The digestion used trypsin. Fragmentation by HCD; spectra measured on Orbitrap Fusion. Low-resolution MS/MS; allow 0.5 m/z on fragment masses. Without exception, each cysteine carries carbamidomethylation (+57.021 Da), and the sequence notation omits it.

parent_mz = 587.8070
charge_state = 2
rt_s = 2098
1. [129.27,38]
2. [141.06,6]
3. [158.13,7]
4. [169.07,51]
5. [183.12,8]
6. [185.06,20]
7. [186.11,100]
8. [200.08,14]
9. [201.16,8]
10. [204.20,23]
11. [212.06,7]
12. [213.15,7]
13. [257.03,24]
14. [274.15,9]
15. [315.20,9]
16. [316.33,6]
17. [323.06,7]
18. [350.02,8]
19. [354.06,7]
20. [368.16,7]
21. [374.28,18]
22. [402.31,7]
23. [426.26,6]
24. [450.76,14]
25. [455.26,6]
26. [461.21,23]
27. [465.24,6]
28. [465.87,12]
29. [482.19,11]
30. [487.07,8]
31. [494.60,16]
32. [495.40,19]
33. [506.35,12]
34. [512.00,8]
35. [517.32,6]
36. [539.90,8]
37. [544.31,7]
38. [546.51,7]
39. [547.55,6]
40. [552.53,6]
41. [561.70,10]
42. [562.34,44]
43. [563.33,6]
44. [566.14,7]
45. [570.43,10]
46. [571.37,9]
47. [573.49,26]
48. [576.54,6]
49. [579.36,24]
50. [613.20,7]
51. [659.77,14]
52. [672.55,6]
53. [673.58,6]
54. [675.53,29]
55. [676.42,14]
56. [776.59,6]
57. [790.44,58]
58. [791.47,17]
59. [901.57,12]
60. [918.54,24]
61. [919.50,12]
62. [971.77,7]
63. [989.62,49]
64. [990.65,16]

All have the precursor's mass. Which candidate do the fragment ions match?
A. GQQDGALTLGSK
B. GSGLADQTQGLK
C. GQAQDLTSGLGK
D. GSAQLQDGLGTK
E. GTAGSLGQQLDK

The answer is C. Matching b and y ions: 3 for A, 3 for B, 13 for C, 0 for D and 4 for E.

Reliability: very strong, 99%
What each peak is: y1-H2O = 129.27 | a2 = 158.13 | b2-NH3 = 169.07 | b2 = 186.11 | y2 = 204.20 | b3 = 257.03 | b4-NH3 = 368.16 | y4 = 374.28 | y5 = 461.21 | b5-H2O = 482.19 | y10++ = 495.40 | y6-H2O = 544.31 | y6 = 562.34 | y6 13C = 563.33 | b6 = 613.20 | y7 = 675.53 | y7 13C = 676.42 | y8 = 790.44 | y8 13C = 791.47 | y9 = 918.54 | y9 13C = 919.50 | y10 = 989.62 | y10 13C = 990.65